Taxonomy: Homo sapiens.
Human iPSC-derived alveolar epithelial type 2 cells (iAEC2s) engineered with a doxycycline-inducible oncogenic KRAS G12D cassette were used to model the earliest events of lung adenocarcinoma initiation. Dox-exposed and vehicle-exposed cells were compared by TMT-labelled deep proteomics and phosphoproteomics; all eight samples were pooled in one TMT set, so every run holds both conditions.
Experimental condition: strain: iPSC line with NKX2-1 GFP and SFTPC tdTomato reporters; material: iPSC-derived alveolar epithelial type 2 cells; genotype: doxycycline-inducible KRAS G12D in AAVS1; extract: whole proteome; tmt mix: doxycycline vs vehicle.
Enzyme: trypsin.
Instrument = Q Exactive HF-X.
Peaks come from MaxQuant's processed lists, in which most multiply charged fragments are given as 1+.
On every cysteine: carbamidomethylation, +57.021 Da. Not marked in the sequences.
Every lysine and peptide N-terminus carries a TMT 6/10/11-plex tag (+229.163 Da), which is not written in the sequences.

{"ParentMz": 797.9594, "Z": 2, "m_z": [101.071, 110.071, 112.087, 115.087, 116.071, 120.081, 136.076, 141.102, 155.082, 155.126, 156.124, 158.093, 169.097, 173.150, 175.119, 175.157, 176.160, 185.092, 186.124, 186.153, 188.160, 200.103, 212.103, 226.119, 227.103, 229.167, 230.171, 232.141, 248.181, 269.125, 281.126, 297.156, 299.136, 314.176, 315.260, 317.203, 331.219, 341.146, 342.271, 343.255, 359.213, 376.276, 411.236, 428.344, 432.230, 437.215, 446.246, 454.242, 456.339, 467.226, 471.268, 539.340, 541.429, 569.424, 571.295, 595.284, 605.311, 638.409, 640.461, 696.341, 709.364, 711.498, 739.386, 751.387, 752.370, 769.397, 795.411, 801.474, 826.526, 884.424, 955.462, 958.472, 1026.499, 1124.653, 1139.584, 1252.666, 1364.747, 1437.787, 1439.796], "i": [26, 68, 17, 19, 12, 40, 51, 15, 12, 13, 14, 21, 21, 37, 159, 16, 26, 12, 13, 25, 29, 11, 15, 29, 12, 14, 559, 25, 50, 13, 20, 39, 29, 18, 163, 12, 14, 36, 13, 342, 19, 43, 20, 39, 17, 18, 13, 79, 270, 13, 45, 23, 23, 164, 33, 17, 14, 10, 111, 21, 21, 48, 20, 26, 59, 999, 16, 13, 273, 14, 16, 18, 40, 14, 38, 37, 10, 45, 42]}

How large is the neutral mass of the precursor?
1593.904 Da, the result of (m/z minus 1.00728) times 2.

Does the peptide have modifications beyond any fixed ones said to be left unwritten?
No.

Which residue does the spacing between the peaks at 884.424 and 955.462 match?
The gap amounts to 71.038; the matching residue is alanine (A) at residue mass 71.037.

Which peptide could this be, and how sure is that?
#1 LLLAADPGGSPAQR (prob. 0.99)

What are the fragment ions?
imm Q at 101.071, imm R-NH3 at 112.087, PA-CO internal at 141.102, PG internal at 155.082, y1-NH3 at 158.093, PA internal at 169.097, y1 at 175.119, SP internal at 185.092, AQ internal at 200.103, PGG internal at 212.103, tag ion at 230.171, PAQ internal at 297.156, PGGS internal at 299.136, a1 at 315.260, ADPG internal at 341.146, b1 at 343.255, a2 at 428.344, y4-NH3 at 454.242, b2 at 456.339, PGGSPA internal at 467.226, y4 at 471.268, a3 at 541.429, b3 at 569.424, b4 at 640.461, b5 at 711.498, y8-H2O at 751.387, y8-NH3 at 752.370, y8 at 769.397, b6 at 826.526, y9 at 884.424, y10 at 955.462, y11 at 1026.499, b10 at 1124.653, y12 at 1139.584, y13 at 1252.666

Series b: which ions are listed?
b1, b2, b3, b4, b5, b6 and b10.

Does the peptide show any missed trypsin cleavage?
No site was missed.